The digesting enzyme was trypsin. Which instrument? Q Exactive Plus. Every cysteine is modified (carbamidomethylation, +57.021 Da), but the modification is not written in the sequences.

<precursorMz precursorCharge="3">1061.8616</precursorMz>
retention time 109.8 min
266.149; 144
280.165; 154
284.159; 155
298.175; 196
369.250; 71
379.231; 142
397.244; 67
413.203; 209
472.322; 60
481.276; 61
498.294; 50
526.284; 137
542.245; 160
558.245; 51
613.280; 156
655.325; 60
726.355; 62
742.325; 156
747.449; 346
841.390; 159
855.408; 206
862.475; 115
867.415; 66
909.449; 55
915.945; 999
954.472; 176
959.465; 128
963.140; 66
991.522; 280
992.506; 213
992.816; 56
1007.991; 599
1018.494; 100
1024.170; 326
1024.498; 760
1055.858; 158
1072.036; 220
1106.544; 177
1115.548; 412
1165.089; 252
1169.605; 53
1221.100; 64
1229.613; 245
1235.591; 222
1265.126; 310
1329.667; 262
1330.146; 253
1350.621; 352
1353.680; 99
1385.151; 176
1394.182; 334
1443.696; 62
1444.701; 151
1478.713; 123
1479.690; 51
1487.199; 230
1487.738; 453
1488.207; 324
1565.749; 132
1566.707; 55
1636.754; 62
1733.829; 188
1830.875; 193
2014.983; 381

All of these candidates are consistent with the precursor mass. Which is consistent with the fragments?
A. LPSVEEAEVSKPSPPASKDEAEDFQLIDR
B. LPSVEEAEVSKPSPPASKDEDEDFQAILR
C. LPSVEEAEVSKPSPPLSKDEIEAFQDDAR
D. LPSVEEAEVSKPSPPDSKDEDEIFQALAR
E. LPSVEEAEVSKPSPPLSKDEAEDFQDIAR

Choice B, LPSVEEAEVSKPSPPASKDEDEDFQAILR.

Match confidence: firm, 99%
Peak identities:
m/z 266.15: internal-PPA
m/z 280.17: b3-H2O
m/z 284.16: internal-PSV
m/z 298.18: b3
m/z 369.25: a4
m/z 379.23: b4-H2O
m/z 397.24: b4
m/z 413.20: internal-PSVE
m/z 472.32: y4
m/z 481.28: internal-PPASK
m/z 498.29: a5
m/z 526.28: b5
m/z 542.25: internal-PSVEE
m/z 613.28: internal-PSVEEA
m/z 655.33: b6
m/z 726.36: b7
m/z 747.45: y6
m/z 855.41: b8
m/z 862.48: y7
m/z 867.42: y15^2+
m/z 915.95: y16^2+
m/z 954.47: b9
m/z 959.47: y17^2+
m/z 991.52: y8
m/z 1007.99: y18^2+
m/z 1024.17: y28^3+
m/z 1024.50: y28^3+ M+1
m/z 1055.86: prec-H2O^3+
m/z 1072.04: y19^2+
m/z 1106.54: y9
m/z 1115.55: y20^2+
m/z 1165.09: y21^2+
m/z 1169.61: b11
m/z 1221.10: y22-NH3^2+
m/z 1229.61: y22^2+
m/z 1235.59: y10
m/z 1265.13: y23^2+
m/z 1329.67: y24^2+
m/z 1350.62: y11
m/z 1353.68: b13
m/z 1385.15: y25-H2O^2+
m/z 1394.18: y25^2+
m/z 1443.70: y26^2+
m/z 1478.71: y12
m/z 1487.20: y27^2+
m/z 1565.75: y13
m/z 1636.75: y14
m/z 1733.83: y15
m/z 1830.88: y16
m/z 2014.98: y18